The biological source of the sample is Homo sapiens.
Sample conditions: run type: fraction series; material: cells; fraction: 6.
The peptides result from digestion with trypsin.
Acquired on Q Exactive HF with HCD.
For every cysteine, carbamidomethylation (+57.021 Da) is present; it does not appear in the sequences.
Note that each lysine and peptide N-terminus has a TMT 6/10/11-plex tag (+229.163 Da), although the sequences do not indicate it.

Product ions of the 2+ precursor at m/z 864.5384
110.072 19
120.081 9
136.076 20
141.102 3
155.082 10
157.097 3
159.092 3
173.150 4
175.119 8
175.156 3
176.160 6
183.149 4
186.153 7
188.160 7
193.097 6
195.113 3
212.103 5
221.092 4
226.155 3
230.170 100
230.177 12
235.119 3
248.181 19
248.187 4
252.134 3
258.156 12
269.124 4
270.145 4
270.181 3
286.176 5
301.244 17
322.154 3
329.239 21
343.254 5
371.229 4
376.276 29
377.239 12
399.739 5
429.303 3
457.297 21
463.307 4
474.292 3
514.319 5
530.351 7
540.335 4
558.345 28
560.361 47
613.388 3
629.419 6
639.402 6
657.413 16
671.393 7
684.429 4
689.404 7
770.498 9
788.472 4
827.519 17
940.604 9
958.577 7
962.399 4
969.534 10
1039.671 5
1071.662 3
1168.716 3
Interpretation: VQTVLGLVEPSK [confident]
Modifications: only the fixed ones; Calculated mass: 1727.0599 Da; Explained intensity: 61%; Bond coverage: 11 of 11; Order taken from the database: none
What each peak is:
110.072 19 n/a
120.081 9 n/a
136.076 20 n/a
141.102 3 n/a
155.082 10 n/a
157.097 3 n/a
159.092 3 n/a
173.150 4 n/a
175.119 8 n/a
175.156 3 n/a
176.160 6 n/a
183.149 4 n/a
186.153 7 n/a
188.160 7 n/a
193.097 6 n/a
195.113 3 n/a
212.103 5 n/a
221.092 4 n/a
226.155 3 n/a
230.170 100 cleaved tag
230.177 12 n/a
235.119 3 n/a
248.181 19 n/a
248.187 4 n/a
252.134 3 n/a
258.156 12 n/a
269.124 4 n/a
270.145 4 n/a
270.181 3 int(VLG)
286.176 5 n/a
301.244 17 a1
322.154 3 n/a
329.239 21 b1
343.254 5 n/a
371.229 4 int(TVLG)
376.276 29 y1
377.239 12 n/a
399.739 5 n/a
429.303 3 a2
457.297 21 b2
463.307 4 y2
474.292 3 n/a
514.319 5 n/a
530.351 7 a3
540.335 4 b3-H2O
558.345 28 b3
560.361 47 y3
613.388 3 n/a
629.419 6 a4
639.402 6 b4-H2O
657.413 16 b4
671.393 7 y4-H2O
684.429 4 n/a
689.404 7 y4
770.498 9 b5
788.472 4 y5
827.519 17 b6
940.604 9 b7
958.577 7 y7
962.399 4 n/a
969.534 10 n/a
1039.671 5 b8
1071.662 3 y8
1168.716 3 b9